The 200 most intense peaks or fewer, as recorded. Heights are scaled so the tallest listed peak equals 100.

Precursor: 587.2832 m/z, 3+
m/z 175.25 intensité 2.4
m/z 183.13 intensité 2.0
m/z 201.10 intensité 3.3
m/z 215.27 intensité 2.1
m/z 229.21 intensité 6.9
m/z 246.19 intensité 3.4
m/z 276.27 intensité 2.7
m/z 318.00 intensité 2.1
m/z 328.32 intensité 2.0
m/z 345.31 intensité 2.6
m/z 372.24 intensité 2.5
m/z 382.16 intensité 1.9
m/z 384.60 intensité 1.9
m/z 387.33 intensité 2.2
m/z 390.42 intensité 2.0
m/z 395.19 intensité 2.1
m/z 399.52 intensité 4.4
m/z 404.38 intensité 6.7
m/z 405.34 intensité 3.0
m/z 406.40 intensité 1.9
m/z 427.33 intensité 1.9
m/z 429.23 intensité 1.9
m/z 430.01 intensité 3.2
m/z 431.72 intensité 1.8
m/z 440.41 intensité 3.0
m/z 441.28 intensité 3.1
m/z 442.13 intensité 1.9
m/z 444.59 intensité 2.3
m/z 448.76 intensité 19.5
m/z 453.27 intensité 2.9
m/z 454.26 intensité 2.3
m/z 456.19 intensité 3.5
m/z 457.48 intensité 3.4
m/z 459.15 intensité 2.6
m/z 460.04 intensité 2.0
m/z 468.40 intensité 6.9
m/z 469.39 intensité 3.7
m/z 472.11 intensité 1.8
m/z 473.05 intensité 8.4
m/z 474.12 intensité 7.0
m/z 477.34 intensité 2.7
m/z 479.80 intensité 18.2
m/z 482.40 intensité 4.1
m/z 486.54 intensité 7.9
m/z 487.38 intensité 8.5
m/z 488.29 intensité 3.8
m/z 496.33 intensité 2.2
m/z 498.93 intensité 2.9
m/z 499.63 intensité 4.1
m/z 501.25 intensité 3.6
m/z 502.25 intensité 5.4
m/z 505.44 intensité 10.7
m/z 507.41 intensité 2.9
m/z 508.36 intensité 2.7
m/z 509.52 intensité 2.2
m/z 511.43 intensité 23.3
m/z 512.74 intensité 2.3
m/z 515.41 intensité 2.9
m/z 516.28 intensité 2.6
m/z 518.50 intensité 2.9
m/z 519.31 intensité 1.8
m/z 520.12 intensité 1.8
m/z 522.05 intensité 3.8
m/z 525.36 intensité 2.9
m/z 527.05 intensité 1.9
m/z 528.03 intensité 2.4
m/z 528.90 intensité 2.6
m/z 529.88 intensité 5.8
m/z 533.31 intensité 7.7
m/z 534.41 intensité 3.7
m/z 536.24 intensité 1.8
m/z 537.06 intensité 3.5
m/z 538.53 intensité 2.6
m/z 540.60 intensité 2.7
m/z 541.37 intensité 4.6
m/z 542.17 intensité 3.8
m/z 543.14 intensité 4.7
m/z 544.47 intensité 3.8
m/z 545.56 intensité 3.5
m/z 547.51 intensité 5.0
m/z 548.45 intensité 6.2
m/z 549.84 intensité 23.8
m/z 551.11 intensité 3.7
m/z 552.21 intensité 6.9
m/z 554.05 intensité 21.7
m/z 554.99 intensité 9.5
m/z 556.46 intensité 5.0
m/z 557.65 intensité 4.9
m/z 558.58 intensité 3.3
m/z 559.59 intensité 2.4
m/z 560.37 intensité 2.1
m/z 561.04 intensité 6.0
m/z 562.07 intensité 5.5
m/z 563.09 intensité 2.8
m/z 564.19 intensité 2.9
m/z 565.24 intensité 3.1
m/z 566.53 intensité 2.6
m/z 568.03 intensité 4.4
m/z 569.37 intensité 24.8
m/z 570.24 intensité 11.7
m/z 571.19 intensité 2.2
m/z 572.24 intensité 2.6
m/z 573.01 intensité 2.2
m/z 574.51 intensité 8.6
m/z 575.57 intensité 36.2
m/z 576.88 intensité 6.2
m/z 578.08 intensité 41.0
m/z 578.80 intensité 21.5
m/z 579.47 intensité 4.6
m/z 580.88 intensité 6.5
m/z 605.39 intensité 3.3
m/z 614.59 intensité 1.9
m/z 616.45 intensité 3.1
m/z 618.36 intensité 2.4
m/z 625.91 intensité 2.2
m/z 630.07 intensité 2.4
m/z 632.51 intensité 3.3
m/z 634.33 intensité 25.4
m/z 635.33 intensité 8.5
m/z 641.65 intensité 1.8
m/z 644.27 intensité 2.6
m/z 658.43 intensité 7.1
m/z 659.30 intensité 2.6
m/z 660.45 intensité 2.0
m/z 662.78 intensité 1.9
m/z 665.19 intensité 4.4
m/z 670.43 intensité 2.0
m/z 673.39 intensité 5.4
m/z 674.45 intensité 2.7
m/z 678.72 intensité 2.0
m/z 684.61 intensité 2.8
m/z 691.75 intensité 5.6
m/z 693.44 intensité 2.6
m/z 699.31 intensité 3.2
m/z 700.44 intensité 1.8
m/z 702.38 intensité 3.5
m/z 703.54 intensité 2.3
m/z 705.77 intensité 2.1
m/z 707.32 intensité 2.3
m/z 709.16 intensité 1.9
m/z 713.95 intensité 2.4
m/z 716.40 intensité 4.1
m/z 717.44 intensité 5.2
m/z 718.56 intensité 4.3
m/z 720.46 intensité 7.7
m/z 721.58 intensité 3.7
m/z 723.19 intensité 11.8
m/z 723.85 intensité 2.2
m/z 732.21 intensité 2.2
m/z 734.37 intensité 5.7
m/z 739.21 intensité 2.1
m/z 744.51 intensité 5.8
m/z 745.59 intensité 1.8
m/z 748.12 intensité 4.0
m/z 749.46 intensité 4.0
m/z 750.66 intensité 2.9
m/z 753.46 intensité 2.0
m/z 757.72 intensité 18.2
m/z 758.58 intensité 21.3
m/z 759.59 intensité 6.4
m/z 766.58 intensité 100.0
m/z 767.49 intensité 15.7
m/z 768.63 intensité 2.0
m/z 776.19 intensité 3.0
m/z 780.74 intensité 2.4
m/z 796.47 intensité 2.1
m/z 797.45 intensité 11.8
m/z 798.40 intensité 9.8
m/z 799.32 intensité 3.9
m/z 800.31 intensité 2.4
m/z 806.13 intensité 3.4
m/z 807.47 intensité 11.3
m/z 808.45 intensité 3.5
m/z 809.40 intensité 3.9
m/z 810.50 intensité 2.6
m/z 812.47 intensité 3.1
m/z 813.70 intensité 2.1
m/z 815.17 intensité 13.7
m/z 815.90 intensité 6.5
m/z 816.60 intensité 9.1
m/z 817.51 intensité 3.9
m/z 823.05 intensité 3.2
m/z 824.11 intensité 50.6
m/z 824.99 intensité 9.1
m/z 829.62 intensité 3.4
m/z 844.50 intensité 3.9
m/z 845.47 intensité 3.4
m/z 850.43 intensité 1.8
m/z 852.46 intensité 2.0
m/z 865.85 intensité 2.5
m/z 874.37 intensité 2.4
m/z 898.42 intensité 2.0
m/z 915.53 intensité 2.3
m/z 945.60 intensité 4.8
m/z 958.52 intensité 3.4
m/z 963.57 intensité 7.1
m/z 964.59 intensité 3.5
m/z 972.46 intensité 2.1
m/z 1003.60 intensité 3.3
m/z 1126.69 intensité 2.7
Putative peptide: LDSEKENFYTEKEK - 99%
Elemental formula: C77H118N18O29 | Precursor mass error: -2.0 ppm | Measured neutral mass: 1758.828 Da
Labelled peaks: 229.21 [b2], 276.27 [y2], 404.38 [y3], 473.05 [y7^2], 511.43 [y12^3], 533.31 [y4], 549.84 [y13^3], 634.33 [y5], 635.33 [y5 iso1], 702.38 [b6], 723.19 [y11^2], 766.58 [y12^2], 797.45 [y6], 807.47 [b13^2], 816.60 [b7], 817.51 [b7 iso1], 824.11 [y13^2], 963.57 [b8], 964.59 [b8 iso1]

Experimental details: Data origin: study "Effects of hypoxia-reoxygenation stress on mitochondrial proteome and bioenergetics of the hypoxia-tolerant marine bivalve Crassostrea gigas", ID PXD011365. Organism: Magallana gigas. Sample conditions: material: gill mitochondria; extract: phosphoprotein-enriched mitochondrial proteins. Cleavage enzyme: trypsin. MS2 resolution: low (0.5 m/z tolerance).